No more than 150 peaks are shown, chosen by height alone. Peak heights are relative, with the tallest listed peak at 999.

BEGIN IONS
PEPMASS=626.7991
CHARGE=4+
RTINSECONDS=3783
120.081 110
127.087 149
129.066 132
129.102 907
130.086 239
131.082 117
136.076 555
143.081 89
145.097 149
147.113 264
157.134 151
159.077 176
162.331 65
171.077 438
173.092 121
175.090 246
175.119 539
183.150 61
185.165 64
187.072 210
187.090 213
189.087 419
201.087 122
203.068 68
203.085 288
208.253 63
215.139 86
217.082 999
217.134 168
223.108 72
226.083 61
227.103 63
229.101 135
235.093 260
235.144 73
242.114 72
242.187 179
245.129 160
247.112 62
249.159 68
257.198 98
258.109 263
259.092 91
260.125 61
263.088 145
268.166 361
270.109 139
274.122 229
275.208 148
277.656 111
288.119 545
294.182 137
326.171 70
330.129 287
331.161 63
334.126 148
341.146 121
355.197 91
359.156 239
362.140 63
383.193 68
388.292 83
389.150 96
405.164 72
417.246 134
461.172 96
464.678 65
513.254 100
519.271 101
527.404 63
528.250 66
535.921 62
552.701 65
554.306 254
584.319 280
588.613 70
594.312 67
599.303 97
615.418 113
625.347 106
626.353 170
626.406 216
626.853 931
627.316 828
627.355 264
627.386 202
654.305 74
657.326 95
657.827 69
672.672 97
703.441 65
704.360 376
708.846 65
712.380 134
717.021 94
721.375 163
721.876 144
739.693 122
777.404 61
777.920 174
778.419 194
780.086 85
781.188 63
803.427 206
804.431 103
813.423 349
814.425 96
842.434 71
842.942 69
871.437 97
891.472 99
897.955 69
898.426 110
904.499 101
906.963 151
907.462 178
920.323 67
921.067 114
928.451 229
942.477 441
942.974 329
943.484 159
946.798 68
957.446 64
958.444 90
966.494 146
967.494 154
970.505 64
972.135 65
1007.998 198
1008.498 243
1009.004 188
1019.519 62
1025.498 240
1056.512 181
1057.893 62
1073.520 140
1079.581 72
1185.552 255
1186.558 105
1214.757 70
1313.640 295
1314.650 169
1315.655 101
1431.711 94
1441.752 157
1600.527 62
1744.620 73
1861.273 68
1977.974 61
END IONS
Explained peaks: 175.119 = y1; 189.087 = a2; 217.082 = b2; 258.109 = internal DAA; 260.125 = a3; 270.109 = b3-18; 274.122 = internal AAM; 277.656 = y4(2+); 288.119 = b3; 330.129 = internal AEE; 331.161 = a4; 334.126 = internal AMM; 341.146 = b4-18; 359.156 = b4; 389.150 = internal DAAM; 405.164 = internal AAMM; 417.246 = y3; 461.172 = internal MAEE; 554.306 = y4; 657.326 = y11(2+); 657.827 = y11(2+) iso1; 712.380 = y6; 721.375 = y12(2+); 721.876 = y12(2+) iso1; 739.693 = y19(3+); 777.920 = y13(2+); 778.419 = y13(2+) iso1; 813.423 = y7; 814.425 = y7 iso1; 842.434 = y14(2+); 842.942 = y14(2+) iso1; 897.955 = y15-18(2+); 906.963 = y15(2+); 907.462 = y15(2+) iso1; 928.451 = y8; 942.477 = y16(2+); 942.974 = y16(2+) iso1; 943.484 = y16(2+) iso2; 1007.998 = y17(2+); 1008.498 = y17(2+) iso1; 1009.004 = y17(2+) iso2; 1056.512 = y9; 1073.520 = y18(2+); 1185.552 = y10; 1186.558 = y10 iso1; 1313.640 = y11; 1314.650 = y11 iso1; 1315.655 = y11 iso2; 1441.752 = y12
Best hit: TDAAMMAEELKKEQDTSAHLER
Match probability: 0.99
Monoisotopic mass: 2503.1683 Da
Error: -0.4 ppm
Explained intensity: 40%

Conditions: Sample: Homo sapiens. Sample conditions: clinical group: histologically normal; time: fetal; material: heart; extract: basic reversed-phase peptide fractionation; method: basic reversed-phase fractionation, LTQ Orbitrap Elite; fraction: 18. Fragment ions were generated by HCD.